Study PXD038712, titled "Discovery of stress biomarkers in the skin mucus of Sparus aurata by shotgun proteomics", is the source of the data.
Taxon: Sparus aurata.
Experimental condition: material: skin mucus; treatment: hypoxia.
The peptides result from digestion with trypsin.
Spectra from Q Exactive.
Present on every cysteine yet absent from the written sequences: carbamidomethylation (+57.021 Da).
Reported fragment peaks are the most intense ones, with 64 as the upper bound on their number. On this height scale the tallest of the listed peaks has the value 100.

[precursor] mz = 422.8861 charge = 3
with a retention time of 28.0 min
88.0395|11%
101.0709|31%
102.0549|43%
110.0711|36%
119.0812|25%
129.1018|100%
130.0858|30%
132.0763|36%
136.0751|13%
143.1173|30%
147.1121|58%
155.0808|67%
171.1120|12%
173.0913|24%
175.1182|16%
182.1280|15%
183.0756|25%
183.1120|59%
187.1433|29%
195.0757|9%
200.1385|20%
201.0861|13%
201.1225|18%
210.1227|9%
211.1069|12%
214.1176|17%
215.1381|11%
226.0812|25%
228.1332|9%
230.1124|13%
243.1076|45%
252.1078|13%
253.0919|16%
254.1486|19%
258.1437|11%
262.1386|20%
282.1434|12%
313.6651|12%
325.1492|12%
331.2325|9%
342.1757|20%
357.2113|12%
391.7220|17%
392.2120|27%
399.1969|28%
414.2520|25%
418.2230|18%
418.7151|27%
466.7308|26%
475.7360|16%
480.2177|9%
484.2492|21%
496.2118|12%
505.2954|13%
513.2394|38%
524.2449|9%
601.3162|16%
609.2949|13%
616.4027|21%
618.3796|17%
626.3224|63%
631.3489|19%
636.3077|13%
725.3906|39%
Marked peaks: [(147.11, "y1"), (262.14, "y2"), (399.20, "y3"), (513.24, "y4"), (626.32, "y5"), (313.67, "y5++"), (725.39, "y6"), (484.25, "y8++"), (201.09, "b2"), (129.10, "y1-H2O"), (130.09, "y1-NH3"), (496.21, "y4-NH3"), (609.29, "y5-NH3"), (418.22, "y7-H2O++"), (418.72, "y7-NH3++"), (475.74, "y8-NH3++"), (183.08, "b2-H2O"), (282.14, "b3-H2O"), (524.24, "b5-H2O"), (102.05, "a1"), (173.09, "a2"), (342.18, "int(VNQ)"), (480.22, "int(LNHD)"), (88.04, "imm D"), (101.07, "imm Q"), (110.07, "imm H")]
Top candidate: EAVNQVLNHDK (confidence 99%)
Precursor mass error: +0.0 ppm | Explained intensity: 48% | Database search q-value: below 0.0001 | From protein: Receptor expression-enhancing protein (zgc:101744, A0A671VCX6) | Position in protein: 172-182 | Neutral mass: 1265.636 Da | Order taken from the database: E1-A2, N4-Q5